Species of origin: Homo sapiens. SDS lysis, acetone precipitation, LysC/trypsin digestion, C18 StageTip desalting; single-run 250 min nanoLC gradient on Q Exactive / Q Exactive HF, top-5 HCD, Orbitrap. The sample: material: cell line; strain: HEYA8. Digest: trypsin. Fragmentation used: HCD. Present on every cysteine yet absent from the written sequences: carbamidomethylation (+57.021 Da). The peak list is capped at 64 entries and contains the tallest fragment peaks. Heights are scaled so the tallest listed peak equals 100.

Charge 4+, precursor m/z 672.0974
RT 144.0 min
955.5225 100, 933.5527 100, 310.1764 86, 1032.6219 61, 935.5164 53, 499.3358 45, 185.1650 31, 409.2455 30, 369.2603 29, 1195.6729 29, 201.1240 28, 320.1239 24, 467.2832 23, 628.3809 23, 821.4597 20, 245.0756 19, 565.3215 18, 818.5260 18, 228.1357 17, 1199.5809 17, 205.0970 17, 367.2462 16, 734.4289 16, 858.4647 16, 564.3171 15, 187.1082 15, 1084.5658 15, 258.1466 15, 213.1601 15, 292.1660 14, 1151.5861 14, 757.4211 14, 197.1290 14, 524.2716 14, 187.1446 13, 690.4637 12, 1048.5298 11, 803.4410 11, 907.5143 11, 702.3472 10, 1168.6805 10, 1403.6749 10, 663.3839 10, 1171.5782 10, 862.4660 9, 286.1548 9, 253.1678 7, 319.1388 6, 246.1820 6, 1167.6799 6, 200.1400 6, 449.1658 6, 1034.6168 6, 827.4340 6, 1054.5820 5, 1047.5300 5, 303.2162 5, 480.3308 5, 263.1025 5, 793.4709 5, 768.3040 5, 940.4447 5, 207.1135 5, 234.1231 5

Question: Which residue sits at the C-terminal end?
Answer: It is lysine (K).

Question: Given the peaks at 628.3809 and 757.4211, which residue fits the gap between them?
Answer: Subtraction gives 129.0402, which matches the residue mass of glutamate (E) (129.0426).

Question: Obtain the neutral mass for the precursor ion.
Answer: Mass (neutral) 2684.360 Da, computed as (m/z − 1.00728) × 4.

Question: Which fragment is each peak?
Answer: 303.22 (y_2 +RK), 499.34 (y_4 +PV), 628.38 (y_5 +Q[Deamidated]), 757.42 (y_6 +E), 858.46 (y_7 +T), 955.52 (y_8 +P), 1084.57 (y_9 +E), 1199.58 (y_10 +D), 1403.67 (y_12 +GF), 702.35 (y_12²⁺), 213.16 (b_2 +VL), 369.26 (b_3 +R), 734.43 (b_8), 821.46 (b_9 +S), 935.52 (b_10 +N), 803.44 (b_9-H2O), 1151.59 (b_12-H2O), 185.17 (a_2), 793.47 (a_9), 907.51 (a_10), 258.15 (internal SLG), 320.12 (internal GFD), 367.25 (internal LRP), 449.17 (internal GFDE)

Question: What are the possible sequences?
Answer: VLRPPGGGSNFSLGFDEPTEQ[Deamidated]PVRK
Estimated probability: 99%

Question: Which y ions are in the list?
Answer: y2, y4, y5, y6, y7, y8, y9, y10 and y12.

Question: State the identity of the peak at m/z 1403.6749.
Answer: The peak at m/z 1403.6749 belongs to y_12, i.e. the last 12 residues (GFDEPTEQPVRK), charge 1+.

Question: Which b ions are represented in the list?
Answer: b2, b3, b8, b9 and b10.